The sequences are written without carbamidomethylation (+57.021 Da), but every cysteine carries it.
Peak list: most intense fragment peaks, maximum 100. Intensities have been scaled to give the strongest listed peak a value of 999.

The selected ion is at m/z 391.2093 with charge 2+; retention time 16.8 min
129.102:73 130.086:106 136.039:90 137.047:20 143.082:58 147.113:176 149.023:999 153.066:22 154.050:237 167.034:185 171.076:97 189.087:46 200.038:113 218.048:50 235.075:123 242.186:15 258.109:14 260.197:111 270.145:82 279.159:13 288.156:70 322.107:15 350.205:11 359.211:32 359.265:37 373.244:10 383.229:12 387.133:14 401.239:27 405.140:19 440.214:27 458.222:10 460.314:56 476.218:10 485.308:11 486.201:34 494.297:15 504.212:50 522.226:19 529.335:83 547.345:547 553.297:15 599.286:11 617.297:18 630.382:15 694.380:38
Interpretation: SM[Oxidation]STVLK
Confidence: tentative, 50%
Next best: SM[Oxidation]STVIK, tentative, 50%
The I/L forms fit the peaks equally well.
Fragment matches (best match): 547.345 y5 | 147.113 y1 | 235.075 b2 | 260.197 y2 | 130.086 y1-NH3 | 171.076 b2-CH4SO | 529.335 y5-H2O | 270.145 internal STV-H2O | 129.102 y1-H2O | 288.156 internal STV | 460.314 y4 | 504.212 b5-H2O | 694.380 y6 | 359.265 y3 | 359.211 p-CH4SO++ | 401.239 internal STVL | 405.140 b4-H2O | 522.226 b5 | 617.297 b6-H2O | 242.186 y2-H2O | 322.107 b3 | 630.382 y6-CH4SO | 258.109 b3-CH4SO | 458.222 b5-CH4SO

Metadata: The specimen is from Homo sapiens. Cleaved with trypsin. MS2 fragmentation method: HCD.